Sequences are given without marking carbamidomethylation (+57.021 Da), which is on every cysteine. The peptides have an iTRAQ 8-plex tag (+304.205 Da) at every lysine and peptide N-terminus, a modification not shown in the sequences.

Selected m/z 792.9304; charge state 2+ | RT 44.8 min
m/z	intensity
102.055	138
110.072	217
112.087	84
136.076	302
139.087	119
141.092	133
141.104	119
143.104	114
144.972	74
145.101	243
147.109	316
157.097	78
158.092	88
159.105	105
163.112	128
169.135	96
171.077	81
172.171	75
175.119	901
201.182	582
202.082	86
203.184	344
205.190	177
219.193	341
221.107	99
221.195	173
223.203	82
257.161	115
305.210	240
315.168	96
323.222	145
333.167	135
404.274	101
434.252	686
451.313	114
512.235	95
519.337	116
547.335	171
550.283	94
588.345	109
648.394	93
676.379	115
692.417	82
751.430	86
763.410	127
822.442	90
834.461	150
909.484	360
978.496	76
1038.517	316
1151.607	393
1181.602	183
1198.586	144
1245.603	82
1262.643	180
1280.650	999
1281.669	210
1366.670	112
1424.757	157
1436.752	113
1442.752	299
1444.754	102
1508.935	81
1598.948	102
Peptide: ELESAYSNLVR (confidence 0.99)
Calculated mass: 1583.8462 Da; Backbone bonds with an ion: 8 of 10; Precursor neutral mass: 1583.846 Da; Residues whose order the peaks leave open: S7-N8, L9-V10
Peak assignments:
- 175.119: y1
- 434.252: b1
- 1151.607: y10
- 909.484: y8
- 1038.517: y9
- 136.076: immonium Y
- 305.210: cleaved tag
- 547.335: b2
- 834.461: b5
- 1198.586: b8
- 102.055: immonium E
- 763.410: b4
- 519.337: a2
- 676.379: b3
- 257.161: y2-17
- 588.345: y5
- 648.394: a3
- 822.442: y7
- 158.092: y1-17
- 112.087: immonium R-17

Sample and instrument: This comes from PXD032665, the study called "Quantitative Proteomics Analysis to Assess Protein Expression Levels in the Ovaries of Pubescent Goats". Organism(s): Capra hircus. The sample: strain: Anhui white goat; material: ovary; itraq mix: prepubertal and pubertal ovaries. Peptides were produced with trypsin as the protease. Spectrometer: Q Exactive HF.